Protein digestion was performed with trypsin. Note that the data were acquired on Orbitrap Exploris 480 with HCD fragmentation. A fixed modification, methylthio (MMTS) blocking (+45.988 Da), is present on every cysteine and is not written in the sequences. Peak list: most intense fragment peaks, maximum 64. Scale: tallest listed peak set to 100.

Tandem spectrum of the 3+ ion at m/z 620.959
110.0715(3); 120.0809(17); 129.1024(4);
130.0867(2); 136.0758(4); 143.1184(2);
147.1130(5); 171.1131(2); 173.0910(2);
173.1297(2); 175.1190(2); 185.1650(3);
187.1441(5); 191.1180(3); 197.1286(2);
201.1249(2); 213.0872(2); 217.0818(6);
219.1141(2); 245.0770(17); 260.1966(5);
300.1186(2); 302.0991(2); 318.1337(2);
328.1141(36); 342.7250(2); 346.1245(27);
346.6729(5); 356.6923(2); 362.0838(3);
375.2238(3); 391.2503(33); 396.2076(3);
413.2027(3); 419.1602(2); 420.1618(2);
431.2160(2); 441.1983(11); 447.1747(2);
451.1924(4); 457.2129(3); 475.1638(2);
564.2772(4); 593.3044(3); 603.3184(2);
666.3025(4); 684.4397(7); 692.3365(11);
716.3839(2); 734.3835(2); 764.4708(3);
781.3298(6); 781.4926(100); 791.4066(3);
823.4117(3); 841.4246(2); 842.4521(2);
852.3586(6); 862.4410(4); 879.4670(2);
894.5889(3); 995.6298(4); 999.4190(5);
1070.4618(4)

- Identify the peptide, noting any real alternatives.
  HSPELQVAFADCAADIK (0.99)

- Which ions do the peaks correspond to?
  110.0715 (H immonium); 120.0809 (F immonium); 129.1024 (y1-H2O); 130.0867 (y1-NH3); 147.1130 (y1); 260.1966 (y2); 346.6729 (b6(2+)); 375.2238 (y3); 396.2076 (b7(2+)); 451.1924 (b4); 564.2772 (b5); 666.3025 (y6); 692.3365 (b6); 781.3298 (y7); 791.4066 (b7); 852.3586 (y8); 862.4410 (b8); 999.4190 (y9); 1070.4618 (y10)
Probably mixed in: DETIPPVSLLR (2+), giving 175.1190 (y1); 245.0770 (b2); 346.1245 (b3); 684.4397 (y6); 781.4926 (y7); 995.6298 (y9)